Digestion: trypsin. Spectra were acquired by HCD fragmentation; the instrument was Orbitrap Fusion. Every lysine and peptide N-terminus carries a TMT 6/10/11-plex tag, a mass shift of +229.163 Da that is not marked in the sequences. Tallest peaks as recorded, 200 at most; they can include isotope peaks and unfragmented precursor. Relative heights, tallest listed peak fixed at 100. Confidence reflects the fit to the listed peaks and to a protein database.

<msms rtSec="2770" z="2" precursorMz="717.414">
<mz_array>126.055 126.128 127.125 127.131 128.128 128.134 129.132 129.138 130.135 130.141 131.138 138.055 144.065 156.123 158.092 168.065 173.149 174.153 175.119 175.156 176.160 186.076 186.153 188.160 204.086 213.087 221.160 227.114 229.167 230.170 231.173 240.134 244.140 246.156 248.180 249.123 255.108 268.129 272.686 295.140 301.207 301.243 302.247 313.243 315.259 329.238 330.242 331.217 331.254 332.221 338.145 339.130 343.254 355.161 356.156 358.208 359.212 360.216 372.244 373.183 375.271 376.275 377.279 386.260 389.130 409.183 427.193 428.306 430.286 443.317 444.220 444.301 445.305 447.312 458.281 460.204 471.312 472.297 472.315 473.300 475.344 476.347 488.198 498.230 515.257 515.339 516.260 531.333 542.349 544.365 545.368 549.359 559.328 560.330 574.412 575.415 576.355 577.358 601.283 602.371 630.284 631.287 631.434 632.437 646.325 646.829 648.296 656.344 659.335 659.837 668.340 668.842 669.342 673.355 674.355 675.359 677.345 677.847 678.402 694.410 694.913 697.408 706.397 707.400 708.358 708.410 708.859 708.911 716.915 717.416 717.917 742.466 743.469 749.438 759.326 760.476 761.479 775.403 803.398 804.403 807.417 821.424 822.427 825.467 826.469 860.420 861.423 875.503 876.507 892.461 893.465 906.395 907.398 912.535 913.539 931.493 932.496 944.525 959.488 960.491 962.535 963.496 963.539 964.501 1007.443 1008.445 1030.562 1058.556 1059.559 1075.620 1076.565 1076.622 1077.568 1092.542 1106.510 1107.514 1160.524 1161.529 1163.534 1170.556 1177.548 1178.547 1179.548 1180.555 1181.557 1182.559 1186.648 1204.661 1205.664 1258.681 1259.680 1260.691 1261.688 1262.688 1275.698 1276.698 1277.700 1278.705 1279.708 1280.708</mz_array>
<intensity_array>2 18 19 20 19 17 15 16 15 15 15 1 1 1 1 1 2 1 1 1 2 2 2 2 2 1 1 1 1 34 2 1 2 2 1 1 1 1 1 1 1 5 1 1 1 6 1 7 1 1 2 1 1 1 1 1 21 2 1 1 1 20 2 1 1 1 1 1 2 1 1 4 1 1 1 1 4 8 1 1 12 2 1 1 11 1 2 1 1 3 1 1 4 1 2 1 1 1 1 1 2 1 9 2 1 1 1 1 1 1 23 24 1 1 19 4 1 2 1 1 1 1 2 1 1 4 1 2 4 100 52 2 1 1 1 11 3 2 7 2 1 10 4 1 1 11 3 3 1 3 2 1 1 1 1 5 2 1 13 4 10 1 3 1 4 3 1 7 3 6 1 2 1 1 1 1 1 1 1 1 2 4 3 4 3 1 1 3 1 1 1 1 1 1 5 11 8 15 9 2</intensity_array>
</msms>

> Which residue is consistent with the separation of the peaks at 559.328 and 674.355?
A residue mass of 115.027, that of aspartate (D), matches the observed gap of 115.027.

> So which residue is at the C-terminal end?
Residue: lysine (K).

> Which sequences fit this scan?
EISDEGVVK (99%)

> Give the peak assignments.
tag reporter = 126.13, tag reporter = 127.13, tag reporter = 127.13, tag reporter = 128.13, tag reporter = 128.13, tag reporter = 129.13, tag reporter = 129.14, tag reporter = 130.14, tag reporter = 130.14, tag reporter = 131.14, intact tag = 230.17, intact tag 13C = 231.17, a1 = 331.22, a1 13C = 332.22, b1 = 359.21, b1 13C = 360.22, y1 = 376.28, y1 13C = 377.28, int. SDEG = 389.13, a2 = 444.30, a2 13C = 445.31, b2 = 472.30, b2 13C = 473.30, y2 = 475.34, y2 13C = 476.35, a3 = 531.33, b3 = 559.33, b3 13C = 560.33, y3 = 574.41, y3 13C = 575.42, y4 = 631.43, y4 13C = 632.44, b4-H2O = 656.34, b4 = 674.36, b4 13C = 675.36, prec-H2O 2+ = 708.41, prec-H2O 2+ 13C = 708.91, prec 2+ = 717.42, prec 2+ 13C = 717.92, y5-H2O = 742.47, y5-H2O 13C = 743.47, y5 = 760.48, y5 13C = 761.48, a5 = 775.40, b5 = 803.40, b5 13C = 804.40, b6 = 860.42, b6 13C = 861.42, y6 = 875.50, y6 13C = 876.51, a7 = 931.49, a7 13C = 932.50, y7-H2O = 944.53, b7 = 959.49, b7 13C = 960.49, y7 = 962.54, y7 13C = 963.54, a8 = 1030.56, b8 = 1058.56, b8 13C = 1059.56, y8 = 1075.62, y8 13C = 1076.62

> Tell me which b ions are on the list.
b1, b2, b3, b4, b5, b6, b7 and b8.

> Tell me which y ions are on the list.
y1, y2, y3, y4, y5, y6, y7 and y8.

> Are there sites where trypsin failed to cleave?
No missed cleavages.

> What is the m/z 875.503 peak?
The ion observed at m/z 875.503 is y6. It represents the last 6 residues (DEGVVK), charge 1+.